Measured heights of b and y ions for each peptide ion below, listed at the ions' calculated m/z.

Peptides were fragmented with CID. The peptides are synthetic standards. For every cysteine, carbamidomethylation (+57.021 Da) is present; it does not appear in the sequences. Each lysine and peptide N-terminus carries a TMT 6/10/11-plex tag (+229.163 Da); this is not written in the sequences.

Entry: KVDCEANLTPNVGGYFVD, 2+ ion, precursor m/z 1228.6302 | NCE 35
    peak(543.245, 4) <y4>
    peak(587.428, 4) <b1>
    peak(657.288, 1) <y6>
    peak(686.497, 3) <b2>
    peak(745.408, 22) <b9 2+>
    peak(756.356, 3) <y7>
    peak(801.523, 29) <b3>
    peak(850.956, 8) <b11 2+>
    peak(870.399, 3) <y8>
    peak(900.490, 21) <b12 2+>
    peak(929.001, 10) <b13 2+>
    peak(957.511, 8) <b14 2+>
    peak(961.554, 2) <b4>
    peak(967.452, 53) <y9>
    peak(1039.043, 18) <b15 2+>
    peak(1068.500, 12) <y10>
    peak(1090.597, 12) <b5>
    peak(1112.577, 46) <b16 2+>
    peak(1161.634, 26) <b6>
    peak(1181.584, 1) <y11>
    peak(1275.677, 17) <b7>
    peak(1295.627, 1) <y12>
    peak(1366.664, 1) <y13>
    peak(1388.761, 41) <b8>
    peak(1489.808, 100) <b9>
    peak(1655.737, 2) <y15>
    peak(1700.904, 5) <b11>
    peak(1799.973, 8) <b12>
    peak(1856.994, 1) <b13>

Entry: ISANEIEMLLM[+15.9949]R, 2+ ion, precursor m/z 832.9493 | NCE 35
    peak(343.254, 50) <b1>
    peak(615.366, 50) <b4>
    peak(744.409, 100) <b5>
    peak(857.493, 50) <b6>
    peak(986.536, 100) <b7>
    peak(1322.644, 50) <y11>

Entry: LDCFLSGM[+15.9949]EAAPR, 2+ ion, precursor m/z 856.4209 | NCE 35
    peak(272.172, 7) <y2>
    peak(343.254, 34) <b1>
    peak(414.246, 46) <y4>
    peak(458.281, 100) <b2>
    peak(474.234, 2) <y9 2+>
    peak(543.289, 9) <y5>
    peak(618.312, 18) <b3>
    peak(627.784, 1) <y11 2+>
    peak(685.297, 78) <y12 2+>
    peak(690.324, 2) <y6>
    peak(747.345, 11) <y7>
    peak(765.380, 42) <b4>
    peak(834.377, 21) <y8>
    peak(878.464, 38) <b5>
    peak(947.461, 16) <y9>
    peak(965.496, 18) <b6>
    peak(1022.518, 7) <b7>
    peak(1094.530, 10) <y10>
    peak(1169.553, 4) <b8>
    peak(1254.561, 52) <y11>
    peak(1298.596, 19) <b9>
    peak(1369.633, 68) <b10>
    peak(1440.670, 18) <b11>
    peak(1537.723, 4) <b12>

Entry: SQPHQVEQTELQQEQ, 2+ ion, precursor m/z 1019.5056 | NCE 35
    peak(317.202, 1) <b1>
    peak(404.178, 2) <y3>
    peak(445.261, 12) <b2>
    peak(518.275, 2) <b7 2+>
    peak(532.236, 3) <y4>
    peak(582.304, 4) <b8 2+>
    peak(632.828, 2) <b9 2+>
    peak(645.320, 3) <y5>
    peak(679.372, 15) <b4>
    peak(697.349, 20) <b10 2+>
    peak(748.852, 1) <y12 2+>
    peak(753.891, 22) <b11 2+>
    peak(774.363, 2) <y6>
    peak(807.431, 22) <b5>
    peak(817.920, 38) <b12 2+>
    peak(875.411, 3) <y7>
    peak(881.950, 42) <b13 2+>
    peak(906.500, 30) <b6>
    peak(946.471, 100) <b14 2+>
    peak(1003.469, 3) <y8>
    peak(1035.542, 15) <b7>
    peak(1132.512, 3) <y9>
    peak(1163.601, 13) <b8>
    peak(1231.580, 2) <y10>
    peak(1264.648, 9) <b9>
    peak(1359.639, 1) <y11>
    peak(1393.691, 21) <b10>
    peak(1506.775, 22) <b11>
    peak(1593.750, 5) <y13>
    peak(1634.834, 13) <b12>

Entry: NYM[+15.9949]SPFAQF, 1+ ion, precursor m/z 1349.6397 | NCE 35
    peak(507.276, 17) <b2>
    peak(609.303, 7) <y5>
    peak(654.312, 18) <b3>
    peak(696.335, 4) <y6>
    peak(741.344, 32) <b4>
    peak(843.371, 1) <y7>
    peak(985.465, 24) <b6>
    peak(1006.434, 3) <y8>
    peak(1056.502, 50) <b7>
    peak(1184.561, 100) <b8>

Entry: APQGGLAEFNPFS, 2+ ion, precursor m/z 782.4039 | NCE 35
    peak(253.118, 2) <y2>
    peak(301.207, 18) <b1>
    peak(350.171, 40) <y3>
    peak(464.214, 35) <y4>
    peak(526.319, 12) <b3>
    peak(583.340, 3) <b4>
    peak(611.282, 14) <y5>
    peak(640.362, 4) <b5>
    peak(740.325, 19) <y6>
    peak(753.446, 37) <b6>
    peak(811.362, 17) <y7>
    peak(824.483, 38) <b7>
    peak(924.446, 2) <y8>
    peak(953.525, 37) <b8>
    peak(981.468, 2) <y9>
    peak(1038.489, 9) <y10>
    peak(1100.594, 73) <b9>
    peak(1166.548, 2) <y11>
    peak(1214.637, 100) <b10>
    peak(1263.600, 28) <y12>

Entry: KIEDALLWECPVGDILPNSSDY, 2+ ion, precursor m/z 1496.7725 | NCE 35
    peak(471.172, 2) <y4>
    peak(587.428, 12) <b1>
    peak(682.268, 83) <y6>
    peak(700.512, 7) <b2>
    peak(795.352, 26) <y7>
    peak(829.555, 13) <b3>
    peak(907.500, 2) <b11 2+>
    peak(908.436, 6) <y8>
    peak(944.582, 94) <b4>
    peak(957.034, 18) <b12 2+>
    peak(985.545, 5) <b13 2+>
    peak(1015.619, 26) <b5>
    peak(1023.463, 1) <y9>
    peak(1043.058, 66) <b14 2+>
    peak(1080.484, 8) <y10>
    peak(1099.600, 42) <b15 2+>
    peak(1128.703, 55) <b6>
    peak(1156.142, 53) <b16 2+>
    peak(1179.553, 1) <y11>
    peak(1204.669, 2) <b17 2+>
    peak(1241.787, 100) <b7>
    peak(1261.690, 5) <b18 2+>
    peak(1276.606, 25) <y12>
    peak(1305.206, 4) <b19 2+>
    peak(1348.722, 2) <b20 2+>
    peak(1406.236, 31) <b21 2+>
    peak(1427.866, 43) <b8>
    peak(1436.636, 22) <y13>
    peak(1556.909, 62) <b9>
    peak(1565.679, 4) <y14>
    peak(1716.939, 31) <b10>
    peak(1751.758, 13) <y15>
    peak(1813.992, 1) <b11>
    peak(1864.842, 3) <y16>
    peak(1913.061, 31) <b12>
    peak(1970.082, 6) <b13>
    peak(1977.926, 1) <y17>

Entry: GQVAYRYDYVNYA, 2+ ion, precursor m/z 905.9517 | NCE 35
    peak(415.250, 5) <b2>
    peak(452.764, 4) <b6 2+>
    peak(514.319, 6) <b3>
    peak(534.295, 2) <b7 2+>
    peak(585.356, 10) <b4>
    peak(591.809, 72) <b8 2+>
    peak(629.293, 1) <y5>
    peak(673.341, 12) <b9 2+>
    peak(722.875, 21) <b10 2+>
    peak(744.320, 2) <y6>
    peak(748.419, 7) <b5>
    peak(779.896, 100) <b11 2+>
    peak(861.428, 53) <b12 2+>
    peak(1063.484, 4) <y8>
    peak(1067.583, 1) <b7>
    peak(1182.610, 11) <b8>
    peak(1226.548, 3) <y9>
    peak(1297.585, 7) <y10>
    peak(1345.674, 4) <b9>
    peak(1396.653, 3) <y11>
    peak(1444.742, 8) <b10>
    peak(1524.712, 2) <y12>
    peak(1558.785, 4) <b11>

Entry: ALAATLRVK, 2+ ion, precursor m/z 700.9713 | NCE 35
    peak(301.207, 44) <b1>
    peak(372.768, 2) <y4 2+>
    peak(376.276, 100) <y1>
    peak(414.291, 55) <b2>
    peak(423.292, 5) <y5 2+>
    peak(458.811, 7) <y6 2+>
    peak(463.803, 34) <b7 2+>
    peak(475.344, 35) <y2>
    peak(485.328, 43) <b3>
    peak(494.329, 4) <y7 2+>
    peak(513.337, 23) <b8 2+>
    peak(550.871, 13) <y8 2+>
    peak(556.366, 27) <b4>
    peak(631.445, 16) <y3>
    peak(657.413, 35) <b5>
    peak(744.529, 27) <y4>
    peak(770.497, 11) <b6>
    peak(845.577, 27) <y5>
    peak(916.614, 43) <y6>
    peak(926.598, 22) <b7>
    peak(987.651, 73) <y7>
    peak(1025.667, 27) <b8>
    peak(1100.735, 48) <y8>

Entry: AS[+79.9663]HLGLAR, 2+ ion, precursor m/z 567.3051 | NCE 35
    peak(175.119, 14) <y1>
    peak(246.156, 11) <y2>
    peak(301.207, 15) <b1>
    peak(359.240, 9) <y3>
    peak(388.189, 8) <b5 2+>
    peak(416.262, 56) <y4>
    peak(417.205, 15) <y7 2+>
    peak(444.731, 7) <b6 2+>
    peak(468.206, 28) <b2>
    peak(480.249, 12) <b7 2+>
    peak(529.346, 27) <y5>
    peak(605.265, 4) <b3>
    peak(666.405, 100) <y6>
    peak(718.349, 37) <b4>
    peak(775.370, 8) <b5>
    peak(833.403, 5) <y7>
    peak(888.454, 15) <b6>
    peak(959.491, 23) <b7>